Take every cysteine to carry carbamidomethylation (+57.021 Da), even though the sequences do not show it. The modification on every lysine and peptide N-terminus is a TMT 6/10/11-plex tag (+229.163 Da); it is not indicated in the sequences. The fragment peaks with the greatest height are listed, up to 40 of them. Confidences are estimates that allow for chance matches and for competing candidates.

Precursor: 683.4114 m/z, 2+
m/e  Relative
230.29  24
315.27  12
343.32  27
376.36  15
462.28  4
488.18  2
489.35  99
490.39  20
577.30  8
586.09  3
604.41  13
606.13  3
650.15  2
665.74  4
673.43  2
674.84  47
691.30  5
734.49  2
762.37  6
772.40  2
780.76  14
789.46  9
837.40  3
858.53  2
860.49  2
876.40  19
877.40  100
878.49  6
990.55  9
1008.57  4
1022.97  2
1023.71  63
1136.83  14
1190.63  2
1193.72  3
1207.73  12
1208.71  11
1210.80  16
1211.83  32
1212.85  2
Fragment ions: [(315.27, "a(1)"), (343.32, "b(1)"), (376.36, "y(1)"), (462.28, "a(2)"), (489.35, "y(2)"), (577.30, "b(3)"), (604.41, "y(3)"), (673.43, "b(4)-H2O"), (691.30, "b(4)"), (762.37, "b(5)"), (789.46, "y(5)"), (858.53, "y(6)-H2O"), (860.49, "b(6)-NH3"), (876.40, "y(6)"), (877.40, "b(6)"), (878.49, "b(6) 13C"), (990.55, "b(7)"), (1023.71, "y(7)")]
Best candidate: IFSNADLK
Conf.: firm, 99%
Not ruled out: nothing close
Modified residues: only the fixed ones | Precursor error: +1.0 ppm | Matched intensity: 64% | Bonds covered: 7 of 7 | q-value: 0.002 | From protein: 60S acidic ribosomal protein P0 (PAPYR_723, A0ABQ8UW67) | Organism: Paratrimastix pyriformis | Observed mass: 1364.808 Da | Termini: one end was not made by the enzyme | Order not shown by the fragments: none

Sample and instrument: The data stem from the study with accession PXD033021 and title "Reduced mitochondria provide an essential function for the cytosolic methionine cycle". The biological source of the sample is Paratrimastix pyriformis. The sample: material: cells; tmt channels: differential centrifugation subcellular fractions (LOPIT). Peptides were generated by digestion with trypsin. For these measurements the instrument was Orbitrap Fusion and fragmentation was done by CID. The fragment scans are low resolution (about ±0.5 m/z).